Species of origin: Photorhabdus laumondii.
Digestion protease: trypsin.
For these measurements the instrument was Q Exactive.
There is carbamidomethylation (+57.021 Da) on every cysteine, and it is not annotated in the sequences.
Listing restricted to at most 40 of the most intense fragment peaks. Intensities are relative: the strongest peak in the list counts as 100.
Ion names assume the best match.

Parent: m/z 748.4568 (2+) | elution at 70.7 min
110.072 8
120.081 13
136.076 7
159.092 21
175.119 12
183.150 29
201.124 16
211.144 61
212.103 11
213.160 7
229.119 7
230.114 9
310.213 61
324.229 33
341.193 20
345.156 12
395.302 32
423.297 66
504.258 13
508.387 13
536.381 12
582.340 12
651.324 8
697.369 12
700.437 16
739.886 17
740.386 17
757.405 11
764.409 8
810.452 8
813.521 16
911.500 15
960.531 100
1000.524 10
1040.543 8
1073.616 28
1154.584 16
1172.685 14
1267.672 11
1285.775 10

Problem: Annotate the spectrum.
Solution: y3 = 341.193 | y4 = 504.258 | y5 = 651.324 | y6 = 764.409 | y8 = 960.531 | y9 = 1073.616 | y10 = 1172.685 | y11 = 1285.775 | b2 = 211.144 | b3 = 324.229 | b4 = 423.297 | b5 = 536.381 | a2 = 183.150 | a4 = 395.302 | a5 = 508.387 | LV internal = 213.160 | PLV internal = 310.213 | PVLFYH internal = 757.405 | Imm-H = 110.072 | Imm-F = 120.081 | Imm-Y = 136.076

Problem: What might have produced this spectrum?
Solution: LPLVIPVLFYHGK 0.99

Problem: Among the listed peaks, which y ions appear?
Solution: y3, y4, y5, y6, y8, y9, y10 and y11.